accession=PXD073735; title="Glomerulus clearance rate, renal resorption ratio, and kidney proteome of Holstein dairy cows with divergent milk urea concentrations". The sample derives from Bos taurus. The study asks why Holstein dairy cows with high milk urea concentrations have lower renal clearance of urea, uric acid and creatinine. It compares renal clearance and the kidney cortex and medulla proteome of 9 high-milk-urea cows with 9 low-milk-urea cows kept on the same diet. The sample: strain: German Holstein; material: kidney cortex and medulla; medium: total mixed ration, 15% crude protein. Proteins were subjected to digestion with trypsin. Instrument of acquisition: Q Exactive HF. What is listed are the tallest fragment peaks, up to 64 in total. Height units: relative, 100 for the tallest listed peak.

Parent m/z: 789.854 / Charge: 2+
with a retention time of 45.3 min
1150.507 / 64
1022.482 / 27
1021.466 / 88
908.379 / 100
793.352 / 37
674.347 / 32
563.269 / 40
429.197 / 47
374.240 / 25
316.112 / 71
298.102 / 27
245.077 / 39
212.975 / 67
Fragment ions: 563.269 -> y5; 793.352 -> y7; 908.379 -> y8; 1021.466 -> y9; 1150.507 -> y10; 245.077 -> b2; 316.112 -> b3; 429.197 -> b4; 298.102 -> b3-H2O
Candidates, best first:
1. EDALEIDTEASEEK 99%
Elemental formula: C64H103N15O31
Intensity explained: 77%
Bond coverage: 7 of 13
Neutral mass: 1577.693 Da
Stretches of unproven order: E1-D2, T8-E9, A10-K14